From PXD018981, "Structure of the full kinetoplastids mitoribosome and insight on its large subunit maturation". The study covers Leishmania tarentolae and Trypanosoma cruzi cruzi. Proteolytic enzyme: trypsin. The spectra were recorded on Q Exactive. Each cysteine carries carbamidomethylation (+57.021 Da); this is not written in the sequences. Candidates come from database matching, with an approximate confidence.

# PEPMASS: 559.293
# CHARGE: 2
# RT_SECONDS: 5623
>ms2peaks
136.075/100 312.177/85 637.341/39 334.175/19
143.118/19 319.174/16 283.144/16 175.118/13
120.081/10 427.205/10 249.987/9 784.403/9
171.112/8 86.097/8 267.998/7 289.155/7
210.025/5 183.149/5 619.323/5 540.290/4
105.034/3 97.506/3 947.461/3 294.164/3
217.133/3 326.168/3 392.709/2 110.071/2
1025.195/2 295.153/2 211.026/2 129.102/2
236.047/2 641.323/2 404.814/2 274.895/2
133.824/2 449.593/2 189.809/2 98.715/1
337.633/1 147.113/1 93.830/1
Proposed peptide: GLYFPIN[Deamidated]HR, 99%
Modified residues: deamidation on N7; Elemental formula: C53H76N14O13; Theoretical neutral mass: 1116.5716 Da; Share of listed intensity explained: 80%; Bonds covered: 7 of 8; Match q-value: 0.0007; Observed mass: 1116.571 Da
Matched peaks: 86.097 = L/I immonium | 110.071 = H immonium | 120.081 = F immonium | 136.075 = Y immonium | 143.118 = a2 | 171.112 = b2 | 175.118 = y1 | 294.164 = y2-H2O | 295.153 = y2-NH3 | 312.177 = y2 | 319.174 = y5++ | 326.168 = int PIN[Deamidated] | 334.175 = b3 | 392.709 = y6++ | 427.205 = y3 | 540.290 = y4 | 637.341 = y5 | 784.403 = y6